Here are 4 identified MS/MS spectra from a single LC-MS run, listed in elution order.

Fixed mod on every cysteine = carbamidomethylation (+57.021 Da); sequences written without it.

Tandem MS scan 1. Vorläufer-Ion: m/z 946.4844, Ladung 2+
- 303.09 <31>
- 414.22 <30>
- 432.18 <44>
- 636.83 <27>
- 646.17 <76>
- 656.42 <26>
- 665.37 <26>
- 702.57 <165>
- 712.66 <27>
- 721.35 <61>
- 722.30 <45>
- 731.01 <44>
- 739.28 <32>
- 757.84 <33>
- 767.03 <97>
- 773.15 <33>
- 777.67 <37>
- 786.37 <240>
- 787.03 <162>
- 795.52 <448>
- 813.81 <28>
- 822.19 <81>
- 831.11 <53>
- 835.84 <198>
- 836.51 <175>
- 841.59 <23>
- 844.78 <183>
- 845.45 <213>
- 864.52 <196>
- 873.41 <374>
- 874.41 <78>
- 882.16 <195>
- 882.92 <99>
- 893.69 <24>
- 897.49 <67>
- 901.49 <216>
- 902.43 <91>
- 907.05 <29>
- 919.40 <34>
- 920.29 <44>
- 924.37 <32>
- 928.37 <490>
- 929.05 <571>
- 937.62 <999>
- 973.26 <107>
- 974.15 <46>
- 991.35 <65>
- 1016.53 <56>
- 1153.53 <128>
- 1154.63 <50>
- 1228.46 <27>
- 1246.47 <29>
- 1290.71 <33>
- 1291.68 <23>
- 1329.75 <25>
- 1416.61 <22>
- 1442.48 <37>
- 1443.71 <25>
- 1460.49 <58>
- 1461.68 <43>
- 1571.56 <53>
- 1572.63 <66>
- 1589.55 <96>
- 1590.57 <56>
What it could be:
  ETEELHHDRVTLEVGK	confident, 99%
Marked peaks: y3 (303.09), y4-H2O (414.22), y4 (432.18), y6 (646.17), y12 2+ (702.57), b6-H2O (721.35), b6 (739.28), y13 2+ (767.03), b13-H2O 2+ (786.37), b13 2+ (795.52), b14-H2O 2+ (835.84), b14 2+ (844.78), b15-H2O 2+ (864.52), b15 2+ (873.41), y15 2+ (882.16), y8 (901.49), y8 M+1 (902.43), p-H2O 2+ (937.62), b8-H2O (973.26), b8-H2O M+1 (974.15), b8 (991.35), y9 (1016.53), y10 (1153.53), y10 M+1 (1154.63), b10-H2O (1228.46), b10 (1246.47), y11 (1290.71), y11 M+1 (1291.68), b12-H2O (1442.48), b12 (1460.49), b12 M+1 (1461.68), b13-H2O (1571.56), b13-NH3 (1572.63), b13 (1589.55), b13 M+1 (1590.57)

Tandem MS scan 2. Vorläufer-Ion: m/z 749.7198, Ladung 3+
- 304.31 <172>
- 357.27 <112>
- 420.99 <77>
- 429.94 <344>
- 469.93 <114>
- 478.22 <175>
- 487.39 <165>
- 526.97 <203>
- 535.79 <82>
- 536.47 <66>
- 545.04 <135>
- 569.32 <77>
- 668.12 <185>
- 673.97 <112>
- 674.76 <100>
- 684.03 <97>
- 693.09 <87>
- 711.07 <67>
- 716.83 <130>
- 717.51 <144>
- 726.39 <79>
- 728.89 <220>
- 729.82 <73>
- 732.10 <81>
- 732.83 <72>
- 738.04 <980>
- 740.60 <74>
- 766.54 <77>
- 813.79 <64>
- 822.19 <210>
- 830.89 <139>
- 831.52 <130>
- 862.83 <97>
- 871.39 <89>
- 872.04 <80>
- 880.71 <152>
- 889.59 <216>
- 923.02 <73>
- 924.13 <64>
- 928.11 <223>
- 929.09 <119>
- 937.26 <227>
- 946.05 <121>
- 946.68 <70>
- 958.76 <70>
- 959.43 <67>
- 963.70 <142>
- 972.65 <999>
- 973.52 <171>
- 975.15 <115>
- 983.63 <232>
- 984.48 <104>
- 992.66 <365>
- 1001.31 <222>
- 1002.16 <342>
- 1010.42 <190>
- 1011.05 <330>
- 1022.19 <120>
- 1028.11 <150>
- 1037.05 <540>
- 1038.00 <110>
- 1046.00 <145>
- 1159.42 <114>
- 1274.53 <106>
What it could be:
  VKELVEFAQDDDRLREER	confident, 99%
Marked peaks: y2 (304.31), b3 (357.27), y6 2+ (429.94), y7 2+ (487.39), y8 2+ (545.04), b5 (569.32), y17 3+ (716.83), y12-H2O 2+ (766.54), y14 2+ (889.59), y15 2+ (946.05), b16-H2O 2+ (963.70), b16 2+ (972.65), y16 2+ (1010.42), b17-H2O 2+ (1028.11), b17 2+ (1037.05), b10 (1159.42), b11 (1274.53)

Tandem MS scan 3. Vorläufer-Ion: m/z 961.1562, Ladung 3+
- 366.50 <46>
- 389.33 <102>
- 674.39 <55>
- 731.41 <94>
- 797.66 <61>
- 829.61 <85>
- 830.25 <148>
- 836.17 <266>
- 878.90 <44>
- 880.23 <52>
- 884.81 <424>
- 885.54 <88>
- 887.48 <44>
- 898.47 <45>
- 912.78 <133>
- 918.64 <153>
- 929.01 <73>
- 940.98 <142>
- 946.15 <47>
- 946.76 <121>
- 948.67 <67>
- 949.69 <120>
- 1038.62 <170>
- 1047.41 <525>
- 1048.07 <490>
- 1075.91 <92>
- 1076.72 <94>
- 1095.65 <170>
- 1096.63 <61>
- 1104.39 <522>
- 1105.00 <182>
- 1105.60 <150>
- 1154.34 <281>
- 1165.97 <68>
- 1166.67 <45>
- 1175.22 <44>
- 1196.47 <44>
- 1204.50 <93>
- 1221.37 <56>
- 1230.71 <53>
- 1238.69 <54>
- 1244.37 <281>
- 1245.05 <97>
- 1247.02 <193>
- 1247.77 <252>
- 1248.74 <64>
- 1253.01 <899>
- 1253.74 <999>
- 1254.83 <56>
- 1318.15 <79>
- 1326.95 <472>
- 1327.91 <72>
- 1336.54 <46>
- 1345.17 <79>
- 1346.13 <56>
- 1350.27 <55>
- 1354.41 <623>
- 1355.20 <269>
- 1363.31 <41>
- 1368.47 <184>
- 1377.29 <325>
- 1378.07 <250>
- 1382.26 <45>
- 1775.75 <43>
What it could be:
  KTFPTVNPTTGEVIGHVAEGDRADVDR	probable, 90%
Marked peaks: y6 2+ (366.50), y3 (389.33), b6 (674.39), y6 (731.41), y24 3+ (836.17), y25 3+ (884.81), b8 (885.54), y26 3+ (918.64), y18 2+ (948.67), y20-H2O 2+ (1038.62), y20 2+ (1047.41), b21 2+ (1075.91), y21-H2O 2+ (1095.65), y21 2+ (1104.39), b22 2+ or y22 2+ (1154.34), y23 2+ (1204.50), y24-H2O 2+ (1244.37), b24 2+ (1247.02), y24 2+ (1253.01), y25 2+ (1326.95), b26-H2O 2+ (1345.17), b26 2+ (1354.41), y26 2+ (1377.29)

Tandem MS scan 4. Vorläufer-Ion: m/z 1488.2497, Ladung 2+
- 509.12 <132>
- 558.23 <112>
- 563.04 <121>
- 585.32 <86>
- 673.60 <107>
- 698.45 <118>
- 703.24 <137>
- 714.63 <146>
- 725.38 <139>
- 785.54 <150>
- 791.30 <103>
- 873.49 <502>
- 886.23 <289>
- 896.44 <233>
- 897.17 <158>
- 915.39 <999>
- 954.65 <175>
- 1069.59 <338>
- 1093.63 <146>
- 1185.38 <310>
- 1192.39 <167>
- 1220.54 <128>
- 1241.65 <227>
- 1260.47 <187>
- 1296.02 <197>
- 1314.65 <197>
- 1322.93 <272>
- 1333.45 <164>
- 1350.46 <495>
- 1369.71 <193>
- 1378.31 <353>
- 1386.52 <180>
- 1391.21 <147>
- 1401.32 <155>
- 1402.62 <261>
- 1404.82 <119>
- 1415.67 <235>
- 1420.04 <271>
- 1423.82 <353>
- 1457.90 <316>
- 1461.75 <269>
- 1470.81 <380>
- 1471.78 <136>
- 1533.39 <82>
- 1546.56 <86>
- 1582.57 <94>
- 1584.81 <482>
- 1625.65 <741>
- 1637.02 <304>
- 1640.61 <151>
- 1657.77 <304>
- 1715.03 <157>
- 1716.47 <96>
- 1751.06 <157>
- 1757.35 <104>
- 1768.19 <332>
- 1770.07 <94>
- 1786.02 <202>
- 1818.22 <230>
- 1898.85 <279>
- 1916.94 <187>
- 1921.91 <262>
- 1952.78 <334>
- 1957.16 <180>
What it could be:
  KFIQENIFGICPHMTEDNKDLIQGK	confident, 99%
Marked peaks: y5 (558.23), b7 (873.49), y8 (915.39), y11 (1260.47), b11-NH3 (1333.45), b11 (1350.46), b13 (1584.81), y14 (1625.65), y16 (1898.85)

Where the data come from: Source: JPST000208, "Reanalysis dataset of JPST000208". Species: Homo sapiens. Sample conditions: material: cultured cells; health: colorectal cancer; mixed cell lines: SW480 (non-metastatic) and SW620 (metastatic). Cleaved with trypsin. The data come from LTQ Orbitrap Velos. Fragment m/z values are accurate only to about 0.5.